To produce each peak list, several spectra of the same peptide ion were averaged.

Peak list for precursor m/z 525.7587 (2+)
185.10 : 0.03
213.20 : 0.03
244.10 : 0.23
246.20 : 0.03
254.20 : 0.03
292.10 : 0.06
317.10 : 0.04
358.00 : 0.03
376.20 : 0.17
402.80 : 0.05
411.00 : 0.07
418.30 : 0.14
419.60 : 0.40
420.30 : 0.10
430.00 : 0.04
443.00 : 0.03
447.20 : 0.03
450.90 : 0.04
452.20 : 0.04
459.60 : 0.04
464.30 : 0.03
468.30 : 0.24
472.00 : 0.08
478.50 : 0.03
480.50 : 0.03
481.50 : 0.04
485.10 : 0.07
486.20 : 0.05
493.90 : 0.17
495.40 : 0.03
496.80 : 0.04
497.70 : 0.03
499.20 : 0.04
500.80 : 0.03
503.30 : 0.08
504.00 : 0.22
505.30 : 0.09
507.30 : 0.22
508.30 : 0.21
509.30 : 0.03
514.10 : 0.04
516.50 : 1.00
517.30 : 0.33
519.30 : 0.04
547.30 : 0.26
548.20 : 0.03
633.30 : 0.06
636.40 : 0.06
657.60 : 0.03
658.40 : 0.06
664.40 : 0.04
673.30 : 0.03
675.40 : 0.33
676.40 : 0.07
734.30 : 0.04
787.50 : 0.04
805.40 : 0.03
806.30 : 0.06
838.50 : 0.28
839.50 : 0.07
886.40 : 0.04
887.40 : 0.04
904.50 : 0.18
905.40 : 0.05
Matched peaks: 246.20 y2, 418.30 y4, 547.30 y5, 675.40 y6, 838.50 y7, 419.60 y7^2, 468.30 y8^2, 213.20 b2, 376.20 b3, 633.30 b5, 734.30 b6, 805.40 b7, 904.50 b8, 658.40 y6-NH3, 886.40 b8-H2O, 887.40 b8-NH3, 185.10 a2, 516.50 precursor-H2O^2, 548.20 y5 M+1, 676.40 y6 M+1, 839.50 y7 M+1, 905.40 b8 M+1
Match: DPYQETAVK
ID confidence: 99%
Explained intensity: 54%
Protein: Uncharacterized protein C115.02c (SPBC115.02c, O42895)
Residues: 52-60
Taxon: Schizosaccharomyces pombe

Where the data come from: Source species: Schizosaccharomyces pombe. Fragmentation by CID. Expect fragment mass errors of up to 0.5 m/z.